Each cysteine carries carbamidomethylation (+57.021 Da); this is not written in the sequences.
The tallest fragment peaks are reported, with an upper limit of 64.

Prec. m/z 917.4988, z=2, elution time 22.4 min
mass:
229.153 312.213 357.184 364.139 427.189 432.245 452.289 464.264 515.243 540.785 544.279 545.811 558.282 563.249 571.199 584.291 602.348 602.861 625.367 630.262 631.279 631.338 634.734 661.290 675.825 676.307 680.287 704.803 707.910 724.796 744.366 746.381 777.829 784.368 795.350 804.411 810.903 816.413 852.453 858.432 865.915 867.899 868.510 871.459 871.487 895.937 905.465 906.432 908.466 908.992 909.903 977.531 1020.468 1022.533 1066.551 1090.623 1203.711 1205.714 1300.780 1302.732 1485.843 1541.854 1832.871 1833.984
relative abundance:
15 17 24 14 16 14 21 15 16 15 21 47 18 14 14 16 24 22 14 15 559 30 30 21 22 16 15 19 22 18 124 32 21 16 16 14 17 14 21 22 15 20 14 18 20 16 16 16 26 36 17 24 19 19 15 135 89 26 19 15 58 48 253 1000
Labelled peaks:
631.28	y7+
744.37	y8+
977.53	b9+
1090.62	b10+
545.81	b10++
1203.71	b11+
602.35	b11++
1300.78	b12+
707.91	b14++
1485.84	b15+
852.45	y17-NH3++
908.99	p-NH3++
1833.98	p+
Proposed peptide: LHADKLDALILPGGAGSW 60%; something else 40%
Precursor neutral mass: 1832.983 Da

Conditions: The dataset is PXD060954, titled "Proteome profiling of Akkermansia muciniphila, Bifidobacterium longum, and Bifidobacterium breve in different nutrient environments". Sample origin: Akkermansia muciniphila ATCC BAA-835. Recorded for this sample: strain: ATCC BAA-835; treatment: monoculture; medium: BHI base medium; material: cell pellet; time: 24 h. Enzyme: trypsin. Spectra from timsTOF Pro.